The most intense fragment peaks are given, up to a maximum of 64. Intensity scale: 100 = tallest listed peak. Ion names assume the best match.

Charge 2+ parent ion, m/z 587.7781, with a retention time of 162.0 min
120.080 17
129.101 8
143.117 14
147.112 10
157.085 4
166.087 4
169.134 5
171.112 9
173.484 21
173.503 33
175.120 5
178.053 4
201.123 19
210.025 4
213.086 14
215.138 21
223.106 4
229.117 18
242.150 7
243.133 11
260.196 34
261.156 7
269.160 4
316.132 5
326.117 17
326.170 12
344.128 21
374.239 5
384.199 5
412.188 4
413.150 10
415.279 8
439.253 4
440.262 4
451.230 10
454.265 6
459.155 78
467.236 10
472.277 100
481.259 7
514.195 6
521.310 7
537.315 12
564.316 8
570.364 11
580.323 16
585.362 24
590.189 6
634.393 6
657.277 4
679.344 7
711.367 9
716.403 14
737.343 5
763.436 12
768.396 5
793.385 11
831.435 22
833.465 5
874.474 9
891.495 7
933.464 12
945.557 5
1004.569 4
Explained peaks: 129.101 = y1-H2O; 147.112 = y1; 201.123 = int(SL); 213.086 = int(PD); 229.117 = int(LD); 260.196 = y2; 316.132 = a3; 326.117 = b3-H2O; 326.170 = int(IPD); 344.128 = b3; 439.253 = int(IPDL); 454.265 = y4-H2O; 459.155 = b4; 472.277 = y4; 585.362 = y5; 590.189 = b5; 716.403 = y6; 831.435 = y7
Sequence: C[Pyro-carbamidomethyl]SLDMIPDLK (70%)

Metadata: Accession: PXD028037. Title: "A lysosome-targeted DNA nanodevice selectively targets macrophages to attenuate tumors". Sample from Mus musculus. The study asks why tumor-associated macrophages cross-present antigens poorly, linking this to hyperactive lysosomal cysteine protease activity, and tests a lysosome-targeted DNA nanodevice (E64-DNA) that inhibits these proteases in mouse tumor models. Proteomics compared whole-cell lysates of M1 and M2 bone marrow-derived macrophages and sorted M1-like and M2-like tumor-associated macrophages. Protease used: trypsin. Precursors were fragmented using HCD; instrument: Orbitrap Fusion Lumos.